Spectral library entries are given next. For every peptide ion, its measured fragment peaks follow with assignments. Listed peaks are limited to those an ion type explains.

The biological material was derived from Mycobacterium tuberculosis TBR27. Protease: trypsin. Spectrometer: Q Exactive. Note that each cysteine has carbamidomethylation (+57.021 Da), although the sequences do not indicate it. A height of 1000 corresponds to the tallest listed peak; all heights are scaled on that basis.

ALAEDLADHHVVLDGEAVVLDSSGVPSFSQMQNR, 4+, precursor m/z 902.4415
m/z 120.081 intensité 56 "immonium F"
m/z 129.103 intensité 38 "GV-CO internal"
m/z 157.097 intensité 53 "GV internal"
m/z 157.134 intensité 40 "a_2"
m/z 167.081 intensité 21 "PS-H2O internal"
m/z 175.119 intensité 50 "y_1"
m/z 185.092 intensité 79 "PS internal"
m/z 185.128 intensité 31 "b_2"
m/z 185.165 intensité 74 "VL-CO internal"
m/z 201.124 intensité 32 "DL-CO internal"
m/z 213.160 intensité 51 "VL internal"
m/z 229.118 intensité 54 "DL internal"
m/z 289.160 intensité 19 "y_2"
m/z 328.187 intensité 91 "VLD internal"
m/z 417.219 intensité 56 "y_3"
m/z 547.756 intensité 342 "y_9++"
m/z 619.309 intensité 20 "b_18+++"
m/z 636.326 intensité 38 "b_12++"
m/z 676.313 intensité 63 "y_5"
m/z 684.358 intensité 38 "b_7"
m/z 692.857 intensité 21 "b_13++"
m/z 750.376 intensité 96 "b_14++"
m/z 763.347 intensité 166 "y_6"
m/z 843.410 intensité 225 "b_16++"
m/z 869.927 intensité 32 "b_17-H2O++"
m/z 870.425 intensité 46 "b_17-H2O++ 13C"
m/z 876.414 intensité 41 "y_16++"
m/z 878.926 intensité 578 "b_17++"
m/z 879.428 intensité 726 "b_17++ 13C"
m/z 910.422 intensité 103 "y_7"
m/z 919.458 intensité 37 "b_18-H2O++"
m/z 928.462 intensité 526 "b_18++"
m/z 952.478 intensité 20 "y_18-H2O++"
m/z 977.996 intensité 211 "b_19++"
m/z 997.447 intensité 138 "y_8"
m/z 1034.527 intensité 38 "b_20++"
m/z 1073.495 intensité 34 "b_10"
m/z 1076.501 intensité 50 "y_9-H2O"
m/z 1077.475 intensité 62 "y_9-NH3"
m/z 1092.037 intensité 20 "b_21++"
m/z 1094.504 intensité 1000 "y_9"
m/z 1135.571 intensité 30 "b_22++"
m/z 1172.562 intensité 61 "b_11"
m/z 1198.589 intensité 42 "b_24-H2O++"
m/z 1250.597 intensité 50 "y_11"
m/z 1271.636 intensité 65 "b_12"
m/z 1499.740 intensité 33 "b_14"
Assignment confidence: high, 99%